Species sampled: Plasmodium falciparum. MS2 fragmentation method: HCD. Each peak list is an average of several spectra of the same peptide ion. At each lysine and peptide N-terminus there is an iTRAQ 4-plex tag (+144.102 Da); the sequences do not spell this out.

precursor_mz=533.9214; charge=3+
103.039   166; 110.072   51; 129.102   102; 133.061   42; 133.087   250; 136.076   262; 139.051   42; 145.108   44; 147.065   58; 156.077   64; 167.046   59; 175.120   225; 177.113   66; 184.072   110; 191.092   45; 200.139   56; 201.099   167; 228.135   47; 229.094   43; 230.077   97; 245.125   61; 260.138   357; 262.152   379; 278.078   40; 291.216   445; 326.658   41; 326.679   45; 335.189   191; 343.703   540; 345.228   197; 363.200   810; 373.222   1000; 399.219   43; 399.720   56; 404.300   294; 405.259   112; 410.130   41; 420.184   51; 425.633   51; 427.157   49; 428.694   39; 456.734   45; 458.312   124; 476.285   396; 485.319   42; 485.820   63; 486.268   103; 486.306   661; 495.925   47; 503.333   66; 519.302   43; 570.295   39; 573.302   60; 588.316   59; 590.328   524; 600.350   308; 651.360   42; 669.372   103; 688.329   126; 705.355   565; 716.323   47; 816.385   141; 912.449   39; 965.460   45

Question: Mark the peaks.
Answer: 145.108 -> tag ion, 175.120 -> y1, 200.139 -> internal IN-CO, 228.135 -> internal IN, 230.077 -> internal DN, 245.125 -> y2-NH3, 260.138 -> b1, 262.152 -> y2, 345.228 -> a2, 363.200 -> y3, 373.222 -> b2, 458.312 -> a3, 476.285 -> y4, 486.306 -> b3, 573.302 -> y5-NH3, 590.328 -> y5, 600.350 -> b4, 669.372 -> b5-H3PO4, 688.329 -> y6-NH3, 705.355 -> y6, 816.385 -> y7-NH3

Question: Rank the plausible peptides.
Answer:
1. DIINS[Phospho]QDNLTSR [99%]

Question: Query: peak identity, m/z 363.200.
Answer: Ion y3 is the peak at m/z 363.200: the last 3 residues (TSR), charge 1+.

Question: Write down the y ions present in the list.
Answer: y1, y2, y3, y4, y5 and y6.